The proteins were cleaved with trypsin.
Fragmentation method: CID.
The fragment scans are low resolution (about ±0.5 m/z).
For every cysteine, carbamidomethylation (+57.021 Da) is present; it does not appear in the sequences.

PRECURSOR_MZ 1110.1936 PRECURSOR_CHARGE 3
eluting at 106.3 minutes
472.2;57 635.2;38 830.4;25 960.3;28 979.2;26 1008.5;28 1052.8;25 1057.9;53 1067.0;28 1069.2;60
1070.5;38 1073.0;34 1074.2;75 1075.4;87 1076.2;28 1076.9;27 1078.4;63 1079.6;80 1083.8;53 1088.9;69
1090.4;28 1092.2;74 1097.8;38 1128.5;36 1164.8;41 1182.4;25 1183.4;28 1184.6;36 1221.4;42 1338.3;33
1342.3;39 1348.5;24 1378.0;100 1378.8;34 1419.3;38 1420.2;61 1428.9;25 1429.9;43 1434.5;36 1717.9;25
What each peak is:
mz,ion
472.2,y4
635.2,y5 +Y
979.2,y8 +NTE
1183.4,y10 +GF
1078.4,y19²⁺
1164.8,y21²⁺ +AT
1221.4,y22²⁺ +L
1342.3,y24²⁺ +NQ
1378.0,y25²⁺ +A
1434.5,y26²⁺ +I
1428.9,b27²⁺
1420.2,b27-H2O²⁺
Call: AFAGDIANQLATDAVQIFGGYGFNTEYPVEK plus a sodium ion in place of a proton (+21.982 Da), site not determined
Assignment confidence: 0.40
Next best: none